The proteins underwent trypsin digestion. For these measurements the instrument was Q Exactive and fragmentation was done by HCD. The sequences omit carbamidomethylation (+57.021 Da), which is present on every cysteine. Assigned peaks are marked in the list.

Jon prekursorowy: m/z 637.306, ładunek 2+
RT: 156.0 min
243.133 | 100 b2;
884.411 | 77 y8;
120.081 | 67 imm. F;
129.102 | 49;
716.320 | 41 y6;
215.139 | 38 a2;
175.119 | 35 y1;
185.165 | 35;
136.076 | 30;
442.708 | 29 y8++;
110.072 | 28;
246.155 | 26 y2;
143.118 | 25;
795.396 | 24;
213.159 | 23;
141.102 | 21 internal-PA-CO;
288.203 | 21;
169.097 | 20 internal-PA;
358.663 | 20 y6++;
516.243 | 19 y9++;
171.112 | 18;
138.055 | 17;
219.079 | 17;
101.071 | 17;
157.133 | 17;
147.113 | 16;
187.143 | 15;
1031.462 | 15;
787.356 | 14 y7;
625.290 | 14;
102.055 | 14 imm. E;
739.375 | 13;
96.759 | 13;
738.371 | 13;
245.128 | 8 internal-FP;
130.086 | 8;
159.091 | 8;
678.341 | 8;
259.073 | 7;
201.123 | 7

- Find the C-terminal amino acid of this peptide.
  The residue is arginine (R).

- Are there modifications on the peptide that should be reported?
  None.

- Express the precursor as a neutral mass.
  Taking the proton mass 1.00728 off the m/z and then multiplying by 2 gives 1272.597 Da.

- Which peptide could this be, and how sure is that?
  IEFPAPDEEAR (prob. 99%)

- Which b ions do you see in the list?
  b2.

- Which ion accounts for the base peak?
  The signal at m/z 243.133 corresponds to b2, namely the first 2 residues (IE), charge 1+.